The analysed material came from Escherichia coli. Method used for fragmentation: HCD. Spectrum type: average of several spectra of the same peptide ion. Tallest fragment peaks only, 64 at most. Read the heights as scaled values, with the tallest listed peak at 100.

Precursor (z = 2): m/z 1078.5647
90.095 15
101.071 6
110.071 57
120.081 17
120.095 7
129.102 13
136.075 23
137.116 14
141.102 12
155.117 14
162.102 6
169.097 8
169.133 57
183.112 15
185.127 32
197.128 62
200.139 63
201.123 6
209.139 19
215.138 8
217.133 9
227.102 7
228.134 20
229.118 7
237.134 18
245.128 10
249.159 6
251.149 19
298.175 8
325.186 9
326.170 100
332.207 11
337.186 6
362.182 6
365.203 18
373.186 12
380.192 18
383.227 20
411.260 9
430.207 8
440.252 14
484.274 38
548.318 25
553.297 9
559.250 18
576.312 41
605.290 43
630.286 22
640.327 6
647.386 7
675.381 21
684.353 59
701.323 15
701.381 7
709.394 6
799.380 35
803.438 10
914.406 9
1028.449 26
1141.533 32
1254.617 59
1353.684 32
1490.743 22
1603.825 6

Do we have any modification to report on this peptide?
Yes. Reportable: a heavy SILAC label on R19.

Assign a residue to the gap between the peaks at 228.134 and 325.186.
The two peaks differ by 97.052; this matches proline (P), residue mass 97.053.

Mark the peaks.
y1 +R(+10)	185.127
y3 +PT	383.227
y4 +T	484.274
y6 +AE	684.353
y7 +D	799.380
y8 +D	914.406
y9 +N	1028.449
y10 +L	1141.533
y11 +L	1254.617
y12 +V	1353.684
y13 +H	1490.743
y14 +L	1603.825
b2 +NI	228.134
b3 +P	325.186
b5 +VE	553.297
b7 +LH	803.438
a2	200.139
int(PV-CO)	169.133
int(PV)	197.128
int(VE-CO)	201.123
int(HV-CO)	209.139
int(VE)	229.118
int(HV)	237.134
int(LH)	251.149
int(PVE)	326.170
int(ELH-H2O)	362.182
int(ELH)	380.192
int(PVELH)	576.312
int(PVELHV)	675.381
imm H	110.071

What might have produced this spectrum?
* NIPVELHVLLNDDAETPTR(+10), 0.99